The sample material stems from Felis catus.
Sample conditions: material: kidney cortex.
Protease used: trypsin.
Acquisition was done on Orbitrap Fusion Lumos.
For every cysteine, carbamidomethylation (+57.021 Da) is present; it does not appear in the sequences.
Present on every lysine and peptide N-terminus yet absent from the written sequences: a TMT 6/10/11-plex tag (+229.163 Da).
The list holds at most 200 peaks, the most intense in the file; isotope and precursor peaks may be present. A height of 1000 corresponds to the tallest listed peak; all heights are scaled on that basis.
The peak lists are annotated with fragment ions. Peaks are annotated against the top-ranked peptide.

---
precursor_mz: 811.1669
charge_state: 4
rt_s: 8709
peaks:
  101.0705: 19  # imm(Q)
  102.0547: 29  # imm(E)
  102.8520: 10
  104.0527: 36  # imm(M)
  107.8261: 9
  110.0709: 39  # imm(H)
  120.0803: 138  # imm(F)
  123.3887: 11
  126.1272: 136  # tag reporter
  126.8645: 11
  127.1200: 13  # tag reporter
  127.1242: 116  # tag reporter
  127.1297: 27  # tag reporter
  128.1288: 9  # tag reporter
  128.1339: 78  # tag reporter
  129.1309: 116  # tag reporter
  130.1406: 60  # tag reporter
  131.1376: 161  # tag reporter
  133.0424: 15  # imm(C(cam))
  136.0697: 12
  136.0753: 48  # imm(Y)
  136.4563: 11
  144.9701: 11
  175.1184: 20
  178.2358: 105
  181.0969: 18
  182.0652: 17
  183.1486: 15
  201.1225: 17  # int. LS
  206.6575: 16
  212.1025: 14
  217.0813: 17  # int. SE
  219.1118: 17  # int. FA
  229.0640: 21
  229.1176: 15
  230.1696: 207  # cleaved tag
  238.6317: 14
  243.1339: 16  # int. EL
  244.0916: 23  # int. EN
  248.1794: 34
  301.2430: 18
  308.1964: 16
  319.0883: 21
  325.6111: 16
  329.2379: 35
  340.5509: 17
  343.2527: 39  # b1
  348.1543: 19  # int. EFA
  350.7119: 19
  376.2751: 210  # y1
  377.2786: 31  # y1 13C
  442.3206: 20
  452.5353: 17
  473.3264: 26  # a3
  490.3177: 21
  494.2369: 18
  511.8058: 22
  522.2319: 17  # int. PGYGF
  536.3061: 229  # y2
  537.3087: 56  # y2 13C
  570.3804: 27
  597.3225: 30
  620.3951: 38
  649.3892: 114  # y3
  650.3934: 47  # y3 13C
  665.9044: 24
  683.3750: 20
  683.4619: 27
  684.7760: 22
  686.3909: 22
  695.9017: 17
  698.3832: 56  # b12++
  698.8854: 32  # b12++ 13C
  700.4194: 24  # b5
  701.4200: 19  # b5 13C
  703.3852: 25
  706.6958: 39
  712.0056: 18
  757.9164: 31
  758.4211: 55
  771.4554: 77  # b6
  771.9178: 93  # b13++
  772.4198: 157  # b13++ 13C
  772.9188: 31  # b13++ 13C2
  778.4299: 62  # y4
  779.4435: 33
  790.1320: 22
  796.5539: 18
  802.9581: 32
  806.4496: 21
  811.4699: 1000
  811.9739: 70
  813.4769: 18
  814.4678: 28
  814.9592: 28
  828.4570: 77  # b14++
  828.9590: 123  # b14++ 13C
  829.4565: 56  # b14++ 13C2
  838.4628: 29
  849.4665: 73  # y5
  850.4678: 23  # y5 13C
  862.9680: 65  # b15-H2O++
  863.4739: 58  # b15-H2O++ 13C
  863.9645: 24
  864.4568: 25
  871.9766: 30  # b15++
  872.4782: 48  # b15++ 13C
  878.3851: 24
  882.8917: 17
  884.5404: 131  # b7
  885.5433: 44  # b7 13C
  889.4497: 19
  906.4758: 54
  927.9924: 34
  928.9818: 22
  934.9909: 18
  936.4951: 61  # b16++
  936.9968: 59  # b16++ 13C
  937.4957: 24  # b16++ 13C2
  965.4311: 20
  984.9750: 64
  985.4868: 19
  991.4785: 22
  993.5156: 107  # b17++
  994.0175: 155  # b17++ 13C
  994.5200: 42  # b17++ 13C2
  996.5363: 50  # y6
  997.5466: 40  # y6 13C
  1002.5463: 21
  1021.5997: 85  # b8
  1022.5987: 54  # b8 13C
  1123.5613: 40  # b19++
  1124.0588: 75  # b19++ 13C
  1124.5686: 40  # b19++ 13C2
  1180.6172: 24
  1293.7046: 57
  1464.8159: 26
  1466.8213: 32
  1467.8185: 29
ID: ISAAQAIHPGYGFLSENMEFAELCK
Confidence: 99%
Theoretical neutral mass: 3240.6353 Da | Precursor mass error: +1.0 ppm | Share of listed intensity explained: 60% | Backbone bonds with an ion: 17 of 24 | Source protein: Methylcrotonoyl-CoA carboxylase 1 (MCCC1, A0ABI7YYC7) | Location: 119-143 | Observed mass: 3240.638 Da | Stretches of unproven order: S2-Q5, P9-G12, M18-E19